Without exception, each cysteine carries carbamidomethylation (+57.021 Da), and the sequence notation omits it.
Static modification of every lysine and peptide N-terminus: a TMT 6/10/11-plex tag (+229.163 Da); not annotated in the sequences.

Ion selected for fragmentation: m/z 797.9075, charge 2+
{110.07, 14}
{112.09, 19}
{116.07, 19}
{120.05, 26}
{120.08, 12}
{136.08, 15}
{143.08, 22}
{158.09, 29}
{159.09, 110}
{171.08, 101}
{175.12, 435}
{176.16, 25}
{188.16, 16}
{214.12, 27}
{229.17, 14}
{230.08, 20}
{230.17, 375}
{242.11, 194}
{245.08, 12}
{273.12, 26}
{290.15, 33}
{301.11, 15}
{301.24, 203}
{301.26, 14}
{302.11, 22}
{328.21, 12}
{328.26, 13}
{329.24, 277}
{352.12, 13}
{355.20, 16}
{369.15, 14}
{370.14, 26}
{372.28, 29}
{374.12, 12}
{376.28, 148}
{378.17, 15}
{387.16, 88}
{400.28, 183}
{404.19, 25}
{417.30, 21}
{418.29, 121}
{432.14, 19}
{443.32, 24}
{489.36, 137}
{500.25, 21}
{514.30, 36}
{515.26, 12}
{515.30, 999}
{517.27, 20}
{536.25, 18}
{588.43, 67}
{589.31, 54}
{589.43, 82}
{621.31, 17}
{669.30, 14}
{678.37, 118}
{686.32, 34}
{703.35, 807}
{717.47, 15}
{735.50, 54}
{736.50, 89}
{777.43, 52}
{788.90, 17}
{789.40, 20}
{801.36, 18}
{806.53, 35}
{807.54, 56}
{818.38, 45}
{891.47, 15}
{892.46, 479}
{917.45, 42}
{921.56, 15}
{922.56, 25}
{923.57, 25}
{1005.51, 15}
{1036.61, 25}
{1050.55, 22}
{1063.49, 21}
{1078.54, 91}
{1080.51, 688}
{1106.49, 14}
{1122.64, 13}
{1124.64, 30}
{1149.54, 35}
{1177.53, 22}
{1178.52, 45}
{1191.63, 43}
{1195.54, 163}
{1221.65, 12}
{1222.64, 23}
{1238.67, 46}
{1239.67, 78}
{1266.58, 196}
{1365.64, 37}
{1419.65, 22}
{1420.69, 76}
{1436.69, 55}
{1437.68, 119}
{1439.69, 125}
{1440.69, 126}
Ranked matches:
1) VAN(deam)YVDWINDR - 99%
Elemental formula: C69[13C]4H108N17[15N]O22
Monoisotopic mass: 1593.7990 Da
Explained intensity: 70%
Cleavages seen: 10 of 10
From protein: Hepatocyte growth factor activator serine protease (Hgfac, Q9R098)
Species: Mus musculus
Stretches of unproven order: none
Assigned peaks:
mz,ion
112.09,Imm-R-NH3
136.08,Imm-Y
158.09,y1-NH3
159.09,Imm-W
175.12,y1
230.08,internal-ND
230.17,tag ion
273.12,y2-NH3
290.15,y2
301.24,a1
302.11,internal-DW
329.24,b1
372.28,a2
378.17,internal-N(deam)YV
387.16,y3-NH3
400.28,b2
404.19,y3
500.25,y4-NH3
515.30,b3
517.27,y4
678.37,b4
686.32,y5-NH3
703.35,y5
777.43,b5
788.90,p-H2O 2+
789.40,p-NH3 2+
801.36,y6-NH3
818.38,y6
892.46,b6
917.45,y7
1050.55,a7
1063.49,y8-NH3
1078.54,b7
1080.51,y8
1177.53,y9-H2O
1178.52,y9-NH3
1191.63,b8
1195.54,y9
1266.58,y10
1420.69,b10

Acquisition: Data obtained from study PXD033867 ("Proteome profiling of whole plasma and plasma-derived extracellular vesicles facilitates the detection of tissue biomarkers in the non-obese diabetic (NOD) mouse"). The sample under study is from Mus musculus. The sample: strain: NOD; fraction: HiRIEF fraction 02. The proteins had been digested by trypsin. Acquisition: HCD on Q Exactive HF.